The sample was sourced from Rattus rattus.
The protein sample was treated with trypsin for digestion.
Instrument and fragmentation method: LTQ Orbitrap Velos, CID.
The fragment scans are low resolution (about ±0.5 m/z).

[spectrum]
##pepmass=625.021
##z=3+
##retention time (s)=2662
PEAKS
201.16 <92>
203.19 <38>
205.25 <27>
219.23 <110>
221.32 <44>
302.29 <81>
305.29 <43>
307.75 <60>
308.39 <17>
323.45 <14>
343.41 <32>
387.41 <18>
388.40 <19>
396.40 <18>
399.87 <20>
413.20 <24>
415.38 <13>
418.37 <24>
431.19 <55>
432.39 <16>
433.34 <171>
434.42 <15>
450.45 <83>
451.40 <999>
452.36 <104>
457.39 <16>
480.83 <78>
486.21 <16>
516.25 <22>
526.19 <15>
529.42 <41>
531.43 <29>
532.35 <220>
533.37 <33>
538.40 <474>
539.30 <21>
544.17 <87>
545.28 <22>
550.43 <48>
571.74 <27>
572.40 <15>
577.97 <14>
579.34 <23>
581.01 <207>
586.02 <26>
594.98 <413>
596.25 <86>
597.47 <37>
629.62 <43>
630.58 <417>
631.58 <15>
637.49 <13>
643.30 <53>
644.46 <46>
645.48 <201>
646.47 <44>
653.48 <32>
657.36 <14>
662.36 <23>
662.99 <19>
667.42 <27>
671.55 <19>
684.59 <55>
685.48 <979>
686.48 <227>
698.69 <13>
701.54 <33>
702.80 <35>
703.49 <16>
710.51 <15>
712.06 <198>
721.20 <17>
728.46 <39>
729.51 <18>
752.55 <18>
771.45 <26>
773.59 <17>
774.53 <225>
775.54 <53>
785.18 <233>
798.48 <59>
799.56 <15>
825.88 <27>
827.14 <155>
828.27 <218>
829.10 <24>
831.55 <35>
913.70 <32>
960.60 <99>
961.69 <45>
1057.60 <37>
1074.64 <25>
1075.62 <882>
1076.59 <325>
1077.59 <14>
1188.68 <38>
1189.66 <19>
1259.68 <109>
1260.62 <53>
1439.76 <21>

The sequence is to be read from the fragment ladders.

Precursor at m/z 625.021 and 3+, hence neutral mass 1872.041 Da.

With water plus a proton (19.018) as the starting point, the y ladder from the C-terminus reads:
y1 451.40: +432.38 = K(+304.21)
y3 685.48: +234.08 = a gap (could be A + Y, or F + S, or H + P, or M(+15.99) + S, in either order)
y4 798.48: +113.00 = L/I
y5 913.70: +115.22 = D
MH+ exceeds the last y ion by 959.35, corresponding to residues left unassigned

The b series goes from the N-terminus, and its starting value is a proton (1.007):
b1 433.34: +432.33 = Q with the terminal +304.21
b2 532.35: +99.01 = V
b3 645.48: +113.13 = L/I
b4 774.53: +129.05 = E
b5 831.55: +57.02 = G
b6 960.60: +129.05 = E
b7 1075.62: +115.02 = D
b8 1188.68: +113.06 = L/I
b9 1259.68: +71.00 = A
Last b -> MH+ - H2O (whole peptide): 595.36 = a gap (could be K(+304.21) + Y, in either order)

b 1259.68 plus y 451.40 differs from the neutral mass plus two protons by 162.98 = Y

Answer: the peptide is (+304.21)-QVLEGEDIAYK(+304.21), with calculated mass 1872.045 Da. Caveat: nothing in these steps tells L from I.

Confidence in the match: almost certain
Interpreted peaks: [(307.75, "y2++"), (343.41, "y3++"), (399.87, "y4++"), (433.34, "b1"), (434.42, "b1 M+1"), (451.40, "y1"), (452.36, "y1 M+1"), (480.83, "b6++"), (529.42, "b7-H2O++"), (532.35, "b2"), (533.37, "b2 M+1"), (538.40, "b7++"), (550.43, "y7++"), (586.02, "b8-H2O++"), (594.98, "b8++"), (630.58, "b9++"), (645.48, "b3"), (646.47, "b3 M+1"), (667.42, "y3-H2O"), (685.48, "y3"), (686.48, "y3 M+1"), (712.06, "b10++ or y10-H2O++"), (774.53, "b4"), (775.54, "b4 M+1"), (798.48, "y4"), (799.56, "y4 M+1"), (831.55, "b5"), (913.70, "y5"), (960.60, "b6"), (961.69, "b6 M+1"), (1057.60, "b7-H2O"), (1075.62, "b7"), (1076.59, "b7 M+1"), (1188.68, "b8"), (1189.66, "b8 M+1"), (1259.68, "b9"), (1260.62, "b9 M+1")]